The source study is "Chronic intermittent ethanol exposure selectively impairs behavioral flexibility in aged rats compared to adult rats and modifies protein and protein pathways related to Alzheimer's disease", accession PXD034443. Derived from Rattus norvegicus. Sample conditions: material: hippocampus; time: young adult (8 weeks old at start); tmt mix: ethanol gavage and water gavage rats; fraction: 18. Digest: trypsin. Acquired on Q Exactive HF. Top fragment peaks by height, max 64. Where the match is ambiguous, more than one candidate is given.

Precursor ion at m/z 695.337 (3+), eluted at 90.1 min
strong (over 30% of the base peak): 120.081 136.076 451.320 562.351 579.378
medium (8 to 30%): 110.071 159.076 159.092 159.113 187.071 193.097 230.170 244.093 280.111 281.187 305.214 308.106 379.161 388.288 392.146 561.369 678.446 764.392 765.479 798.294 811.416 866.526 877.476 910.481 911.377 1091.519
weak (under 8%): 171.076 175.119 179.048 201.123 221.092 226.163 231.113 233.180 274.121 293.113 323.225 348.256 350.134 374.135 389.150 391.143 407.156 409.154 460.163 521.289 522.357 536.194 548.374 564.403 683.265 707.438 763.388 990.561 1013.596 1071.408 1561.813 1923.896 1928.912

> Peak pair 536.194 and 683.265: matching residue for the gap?
Observed difference: 147.071. Matching residue: phenylalanine (F). Residue mass: 147.068.

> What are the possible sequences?
- DAGYEFDIC(cam)FTSVQK(tmtpro) (0.99)

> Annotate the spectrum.
451.32 y1, 579.38 y2, 120.08 Imm-F, 136.08 Imm-Y, 562.35 y2-NH3, 765.48 y4, 159.08 a2, 244.09 b3, 678.45 y3, 187.07 b2, 193.10 internal GY-CO, 305.21 intact tag, 866.53 y5, 798.29 b7, 379.16 a4, 280.11 internal C(cam)F-CO, 911.38 b8, 561.37 y2-H2O, 392.15 internal EFD, 308.11 internal C(cam)F, 536.19 b5, 407.16 b4, 374.14 internal EFD-H2O, 683.27 b6, 391.14 internal C(cam)FT-H2O, 1013.60 y6, 409.15 internal C(cam)FT, 1071.41 b9, 293.11 internal YE, 350.13 internal GYE, 389.15 b4-H2O, 221.09 internal GY, 274.12 internal IC(cam), 226.16 y1 2+

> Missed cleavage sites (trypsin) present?
None were missed.

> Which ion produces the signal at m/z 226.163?
At m/z 226.163 the ion is y1 2+, which denotes the last residue (K), charge 2+.

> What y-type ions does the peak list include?
y1, y2, y3, y4, y5 and y6.

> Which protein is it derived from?
Phosphoglycerate mutase 1 (Pgam1, P25113), residues 47 to 61.